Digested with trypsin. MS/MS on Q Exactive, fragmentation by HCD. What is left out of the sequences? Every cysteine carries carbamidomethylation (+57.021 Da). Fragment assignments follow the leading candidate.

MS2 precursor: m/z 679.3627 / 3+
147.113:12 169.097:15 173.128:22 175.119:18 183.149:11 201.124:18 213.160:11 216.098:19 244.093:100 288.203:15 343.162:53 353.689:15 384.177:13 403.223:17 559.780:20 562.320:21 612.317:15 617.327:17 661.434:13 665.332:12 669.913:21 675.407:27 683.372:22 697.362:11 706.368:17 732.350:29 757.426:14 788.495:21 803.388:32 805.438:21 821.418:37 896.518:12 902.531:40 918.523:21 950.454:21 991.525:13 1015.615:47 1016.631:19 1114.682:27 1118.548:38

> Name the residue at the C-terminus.
It is arginine (R).

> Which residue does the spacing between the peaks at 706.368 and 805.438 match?
The residue matching the gap of 99.070 is valine (V), residue mass 99.068.

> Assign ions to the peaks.
175.12,y1+ +R
288.20,y2+ +L
617.33,y5+ +EAE
732.35,y6+ +D
803.39,y7+ +A
950.45,y8+ +F
1118.55,y10+ +PA
559.78,y10++
706.37,b6+
353.69,b6++
805.44,b7+ +V
403.22,b7++
918.52,b8+ +L

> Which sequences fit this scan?
MPNLLHVLPAFADEAELR, secure, 99%

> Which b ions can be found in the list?
b6, b7 and b8.

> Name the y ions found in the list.
y1, y2, y5, y6, y7, y8 and y10.